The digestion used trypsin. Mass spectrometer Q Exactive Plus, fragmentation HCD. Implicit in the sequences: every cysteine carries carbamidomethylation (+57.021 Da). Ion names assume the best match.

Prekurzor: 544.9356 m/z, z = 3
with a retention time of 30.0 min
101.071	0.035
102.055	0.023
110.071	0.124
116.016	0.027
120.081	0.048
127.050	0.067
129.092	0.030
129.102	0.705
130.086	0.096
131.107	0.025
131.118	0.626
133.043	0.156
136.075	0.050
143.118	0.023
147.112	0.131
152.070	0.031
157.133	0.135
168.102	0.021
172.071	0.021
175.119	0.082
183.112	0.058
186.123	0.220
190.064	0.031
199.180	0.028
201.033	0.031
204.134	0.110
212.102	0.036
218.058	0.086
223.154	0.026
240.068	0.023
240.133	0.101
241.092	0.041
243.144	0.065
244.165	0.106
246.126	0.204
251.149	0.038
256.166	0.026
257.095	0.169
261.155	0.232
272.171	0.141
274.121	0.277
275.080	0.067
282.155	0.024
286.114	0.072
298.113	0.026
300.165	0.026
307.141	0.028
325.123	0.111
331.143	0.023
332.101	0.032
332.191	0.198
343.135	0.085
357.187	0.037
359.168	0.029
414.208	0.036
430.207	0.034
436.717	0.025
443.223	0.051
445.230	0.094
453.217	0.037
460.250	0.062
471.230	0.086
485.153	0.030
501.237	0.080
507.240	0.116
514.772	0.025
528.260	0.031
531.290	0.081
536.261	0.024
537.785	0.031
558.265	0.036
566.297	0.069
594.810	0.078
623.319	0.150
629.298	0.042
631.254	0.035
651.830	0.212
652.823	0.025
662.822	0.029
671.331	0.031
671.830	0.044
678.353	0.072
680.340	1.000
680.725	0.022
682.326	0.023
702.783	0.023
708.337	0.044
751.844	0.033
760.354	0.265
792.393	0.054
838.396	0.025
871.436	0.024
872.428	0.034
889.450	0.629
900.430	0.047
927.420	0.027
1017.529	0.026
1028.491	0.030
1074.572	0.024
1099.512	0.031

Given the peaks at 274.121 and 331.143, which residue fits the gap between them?
It works out to 57.022, which fits glycine (G) (residue mass 57.021).

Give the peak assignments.
m/z 147.112: y1 +K
m/z 204.134: y2 +G
m/z 261.155: y3 +G
m/z 332.191: y4 +A
m/z 460.250: y5 +Q
m/z 531.290: y6 +A
m/z 678.353: y7 +F
m/z 792.393: y8 +N
m/z 889.450: y9 +P
m/z 445.230: y9^2
m/z 1074.572: y11 +GK
m/z 537.785: y11^2
m/z 566.297: y12^2 +G
m/z 594.810: y13^2 +G
m/z 623.319: y14^2 +G
m/z 651.830: y15^2 +G
m/z 680.340: y16^2 +G
m/z 760.354: y17^2 +C
m/z 507.240: y17^3
m/z 274.121: b2 +LC
m/z 331.143: b3 +G
m/z 129.102: y1-H2O
m/z 130.086: y1-NH3
m/z 186.123: y2-H2O
m/z 243.144: y3-H2O
m/z 443.223: y5-NH3
m/z 872.428: y9-NH3
m/z 436.717: y9-NH3^2
m/z 671.830: y16-NH3^2
m/z 751.844: y17-NH3^2
m/z 246.126: a2
m/z 172.071: internal-GGG
m/z 190.064: internal-CG-CO
m/z 212.102: internal-PN
m/z 218.058: internal-CG
m/z 275.080: internal-CGG
m/z 300.165: internal-GGGK
m/z 332.101: internal-CGGG
m/z 359.168: internal-PNF
m/z 430.207: internal-PNFA
m/z 558.265: internal-PNFAQ
m/z 629.298: internal-PNFAQA
m/z 101.071: immonium Q
m/z 120.081: immonium F
m/z 133.043: immonium C(cam)

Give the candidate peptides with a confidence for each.
1. LCGGGGGGKPNFAQAGGK, probability 99%